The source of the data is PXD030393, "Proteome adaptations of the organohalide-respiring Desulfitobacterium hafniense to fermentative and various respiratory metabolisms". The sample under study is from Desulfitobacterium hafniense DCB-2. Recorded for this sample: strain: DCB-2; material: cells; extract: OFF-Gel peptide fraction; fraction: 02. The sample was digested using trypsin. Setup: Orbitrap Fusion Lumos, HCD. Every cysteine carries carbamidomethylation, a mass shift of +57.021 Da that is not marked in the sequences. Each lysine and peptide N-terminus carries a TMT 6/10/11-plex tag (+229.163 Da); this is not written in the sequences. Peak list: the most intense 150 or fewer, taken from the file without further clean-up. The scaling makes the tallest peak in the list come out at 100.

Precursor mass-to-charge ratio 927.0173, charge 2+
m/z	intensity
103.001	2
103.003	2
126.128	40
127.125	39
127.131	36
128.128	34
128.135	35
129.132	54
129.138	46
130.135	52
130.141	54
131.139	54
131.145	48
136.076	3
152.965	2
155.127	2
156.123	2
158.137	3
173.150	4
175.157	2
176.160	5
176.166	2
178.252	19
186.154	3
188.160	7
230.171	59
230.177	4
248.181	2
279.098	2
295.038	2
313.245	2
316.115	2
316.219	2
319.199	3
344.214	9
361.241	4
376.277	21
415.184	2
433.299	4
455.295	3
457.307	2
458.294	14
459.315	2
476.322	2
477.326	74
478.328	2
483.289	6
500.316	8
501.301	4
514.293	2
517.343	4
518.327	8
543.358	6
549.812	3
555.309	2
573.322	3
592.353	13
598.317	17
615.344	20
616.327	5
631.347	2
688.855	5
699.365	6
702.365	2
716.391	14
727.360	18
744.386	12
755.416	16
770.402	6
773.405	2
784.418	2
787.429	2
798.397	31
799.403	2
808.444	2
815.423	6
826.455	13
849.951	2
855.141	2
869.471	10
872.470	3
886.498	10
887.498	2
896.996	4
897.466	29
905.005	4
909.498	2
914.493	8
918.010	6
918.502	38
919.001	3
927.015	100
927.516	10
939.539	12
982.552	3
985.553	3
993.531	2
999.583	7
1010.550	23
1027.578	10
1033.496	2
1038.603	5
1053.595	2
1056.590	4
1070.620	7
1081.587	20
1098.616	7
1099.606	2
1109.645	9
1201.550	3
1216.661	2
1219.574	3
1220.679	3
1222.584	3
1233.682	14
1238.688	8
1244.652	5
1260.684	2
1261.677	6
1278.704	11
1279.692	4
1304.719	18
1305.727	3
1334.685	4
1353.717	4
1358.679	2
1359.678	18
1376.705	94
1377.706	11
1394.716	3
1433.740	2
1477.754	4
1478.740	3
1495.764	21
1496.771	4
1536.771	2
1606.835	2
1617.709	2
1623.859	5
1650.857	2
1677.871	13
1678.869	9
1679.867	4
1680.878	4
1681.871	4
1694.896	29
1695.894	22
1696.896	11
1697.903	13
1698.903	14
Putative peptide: NRDEAVLAYDTK (99%)
PTMs: only the fixed ones
Theoretical neutral mass: 1852.0096 Da
Mass error: +5.6 ppm
Share of listed intensity explained: 76%
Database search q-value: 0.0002
Measured neutral mass: 1852.020 Da
Assignments: 376.28 (y1); 477.33 (y2); 592.35 (y3); 755.42 (y4); 826.46 (y5); 939.54 (y6); 1038.60 (y7); 1109.65 (y8); 1238.69 (y9); 1353.72 (y10); 344.21 (b1); 500.32 (b2); 615.34 (b3); 744.39 (b4); 815.42 (b5); 914.49 (b6); 1027.58 (b7); 514.29 (b7^2); 1098.62 (b8); 549.81 (b8^2); 1261.68 (b9); 631.35 (b9^2); 1376.71 (b10); 688.86 (b10^2); 1477.75 (b11); 459.32 (y2-H2O); 808.44 (y5-H2O); 1220.68 (y9-H2O); 483.29 (b2-NH3); 598.32 (b3-NH3); 727.36 (b4-NH3); 798.40 (b5-NH3); 897.47 (b6-NH3); 1010.55 (b7-NH3); 1081.59 (b8-NH3); 1244.65 (b9-NH3); 1359.68 (b10-NH3); 316.22 (a1); 716.39 (a4); 787.43 (a5); 886.50 (a6); 999.58 (a7); 1070.62 (a8); 1233.68 (a9); 918.01 (precursor-H2O^2); 918.50 (precursor-NH3^2); 927.02 (precursor^2); 279.10 (internal-YD); 316.12 (internal-DEA); 415.18 (internal-DEAV); 136.08 (Imm-Y); 230.17 (intact tag); 126.13 (reporter); 127.13 (reporter); 127.13 (reporter); 128.13 (reporter); 128.14 (reporter); 129.13 (reporter); 129.14 (reporter); 130.14 (reporter); 130.14 (reporter); 131.14 (reporter); 131.15 (reporter); 478.33 (y2 iso1); 799.40 (b5-NH3 iso1); 887.50 (a6 iso1); 919.00 (precursor-NH3^2 iso1); 927.52 (precursor^2 iso1); 1377.71 (b10 iso1)